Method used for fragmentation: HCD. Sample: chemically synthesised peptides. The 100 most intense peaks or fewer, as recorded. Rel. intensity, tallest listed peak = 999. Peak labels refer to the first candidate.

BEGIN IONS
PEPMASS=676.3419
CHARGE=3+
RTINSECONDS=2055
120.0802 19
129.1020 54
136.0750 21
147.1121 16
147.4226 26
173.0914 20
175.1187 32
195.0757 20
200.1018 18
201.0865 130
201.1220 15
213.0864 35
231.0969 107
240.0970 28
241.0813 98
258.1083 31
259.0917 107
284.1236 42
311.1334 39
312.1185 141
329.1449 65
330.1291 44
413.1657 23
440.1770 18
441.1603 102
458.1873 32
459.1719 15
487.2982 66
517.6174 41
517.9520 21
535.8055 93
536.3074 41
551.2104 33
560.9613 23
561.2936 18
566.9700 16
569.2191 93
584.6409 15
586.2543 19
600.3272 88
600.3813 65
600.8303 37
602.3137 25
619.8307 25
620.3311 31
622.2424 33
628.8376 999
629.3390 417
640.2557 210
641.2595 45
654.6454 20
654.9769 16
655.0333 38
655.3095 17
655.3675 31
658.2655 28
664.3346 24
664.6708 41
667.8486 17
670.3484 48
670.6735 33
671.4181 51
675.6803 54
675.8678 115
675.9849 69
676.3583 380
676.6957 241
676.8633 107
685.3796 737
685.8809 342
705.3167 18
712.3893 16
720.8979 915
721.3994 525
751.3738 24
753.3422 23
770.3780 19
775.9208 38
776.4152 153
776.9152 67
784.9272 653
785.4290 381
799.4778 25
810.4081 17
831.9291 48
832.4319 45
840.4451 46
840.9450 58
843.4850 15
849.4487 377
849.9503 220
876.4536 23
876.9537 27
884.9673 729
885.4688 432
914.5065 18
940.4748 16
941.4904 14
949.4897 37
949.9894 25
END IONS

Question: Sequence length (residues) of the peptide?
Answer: 18 amino acid residues.

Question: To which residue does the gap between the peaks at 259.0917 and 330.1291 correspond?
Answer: Gap: 71.0374 | Match: alanine (A) | Residue mass: 71.0371

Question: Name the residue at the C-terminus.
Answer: The residue is arginine (R).

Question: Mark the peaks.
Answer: y1 at 175.1187 | y4 at 487.2982 | y5 at 600.3813 | y6 at 671.4181 | y7 at 799.4778 | y8 at 914.5065 | y9²⁺ at 535.8055 | y10²⁺ at 600.3272 | y11²⁺ at 628.8376 | y12²⁺ at 685.3796 | y13²⁺ at 720.8979 | y14²⁺ at 784.9272 | y15²⁺ at 849.4487 | y16²⁺ at 884.9673 | y17²⁺ at 949.4897 | b2 at 259.0917 | b3 at 330.1291 | b4 at 459.1719 | b6 at 658.2655 | y11-H2O²⁺ at 619.8307 | y13-NH3²⁺ at 712.3893 | y14-H2O²⁺ at 775.9208 | y14-NH3²⁺ at 776.4152 | y15-H2O²⁺ at 840.4451 | y16-NH3²⁺ at 876.4536 | y17-H2O²⁺ at 940.4748 | b2-H2O at 241.0813 | b3-H2O at 312.1185 | b4-H2O at 441.1603 | b5-H2O at 569.2191 | b6-H2O at 640.2557 | b7-H2O at 753.3422 | b13-H2O²⁺ at 705.3167 | a2 at 231.0969 | int(EA-CO) at 173.0914 | int(QA) at 200.1018 | int(EA) at 201.0865 | int(EQ-H2O) at 240.0970 | int(EQ) at 258.1083 | int(AEQ-H2O) at 311.1334 | int(AEQ) at 329.1449 | int(EAEQ) at 458.1873 | y9²⁺ M+1 at 536.3074 | y10²⁺ M+1 at 600.8303 | y11-H2O²⁺ M+1 at 620.3311 | y11²⁺ M+1 at 629.3390 | b6-H2O M+1 at 641.2595 | y12²⁺ M+1 at 685.8809 | y13²⁺ M+1 at 721.3994 | y14-NH3²⁺ M+1 at 776.9152 | y14²⁺ M+1 at 785.4290 | y15-H2O²⁺ M+1 at 840.9450 | y15²⁺ M+1 at 849.9503 | y16-NH3²⁺ M+1 at 876.9537 | y16²⁺ M+1 at 885.4688 | y17²⁺ M+1 at 949.9894

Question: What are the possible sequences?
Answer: EEAEQALGERDQALAQLR (prob. 99%)